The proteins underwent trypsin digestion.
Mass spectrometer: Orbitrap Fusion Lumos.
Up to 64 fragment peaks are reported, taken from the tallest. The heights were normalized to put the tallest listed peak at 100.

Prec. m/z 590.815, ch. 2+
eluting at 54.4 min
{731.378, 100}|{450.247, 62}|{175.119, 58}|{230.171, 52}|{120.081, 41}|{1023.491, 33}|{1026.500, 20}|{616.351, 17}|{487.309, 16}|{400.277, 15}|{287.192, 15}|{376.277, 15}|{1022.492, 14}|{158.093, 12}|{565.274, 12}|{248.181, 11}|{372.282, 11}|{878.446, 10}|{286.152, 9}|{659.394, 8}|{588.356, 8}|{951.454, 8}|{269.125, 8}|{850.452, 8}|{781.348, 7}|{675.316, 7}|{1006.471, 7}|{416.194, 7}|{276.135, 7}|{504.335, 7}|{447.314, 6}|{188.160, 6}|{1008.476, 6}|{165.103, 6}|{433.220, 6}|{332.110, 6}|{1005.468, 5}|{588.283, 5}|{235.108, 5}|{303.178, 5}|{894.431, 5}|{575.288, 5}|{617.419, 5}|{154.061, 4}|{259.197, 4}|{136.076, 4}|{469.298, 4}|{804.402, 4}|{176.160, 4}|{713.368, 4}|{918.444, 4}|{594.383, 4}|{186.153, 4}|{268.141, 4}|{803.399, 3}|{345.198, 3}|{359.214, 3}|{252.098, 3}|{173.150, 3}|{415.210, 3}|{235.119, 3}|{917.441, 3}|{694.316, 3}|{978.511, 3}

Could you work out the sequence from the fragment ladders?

The precursor at m/z 590.815 with charge 2+ has a neutral mass of 1179.615 Da.

The y ladder begins at 19.018 (water plus a proton) and is read from the C-terminus:
y1 175.119: +156.101 = R
y2 303.178: +128.059 = Q
y3 450.247: +147.069 = F
y4 565.274: +115.027 = D
y5 694.316: +129.042 = E
y6 781.348: +87.032 = S
y7 894.431: +113.083 = L/I
Final y -> MH+: 286.19 = G with the terminal +229.16

From the N-terminus, the b series, with one proton (1.007) as its origin:
b1 287.192: +286.185 = G with the terminal +229.16
b2 400.277: +113.085 = L/I
b3 487.309: +87.032 = S
b4 616.351: +129.042 = E
b5 731.378: +115.027 = D
b6 878.446: +147.068 = F
From the final b ion to the whole peptide (MH+ minus water): 284.17 = a gap that fits Q + R (order open)

The spectrum matches [+229.1629]-GLSEDFQR, whose calculated mass is 1179.609 Da. The masses do not tell L from I, so that choice is not read from the ladders.

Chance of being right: 0.99
Marked peaks: 120.081 = immonium F; 158.093 = y1-NH3; 175.119 = y1; 230.171 = intact tag; 259.197 = a1; 276.135 = int(FQ); 286.152 = y2-NH3; 287.192 = b1; 303.178 = y2; 332.110 = int(SED); 372.282 = a2; 400.277 = b2; 433.220 = y3-NH3; 450.247 = y3; 469.298 = b3-H2O; 487.309 = b3; 565.274 = y4; 588.356 = a4; 616.351 = b4; 694.316 = y5; 713.368 = b5-H2O; 731.378 = b5; 781.348 = y6; 850.452 = a6; 878.446 = b6; 894.431 = y7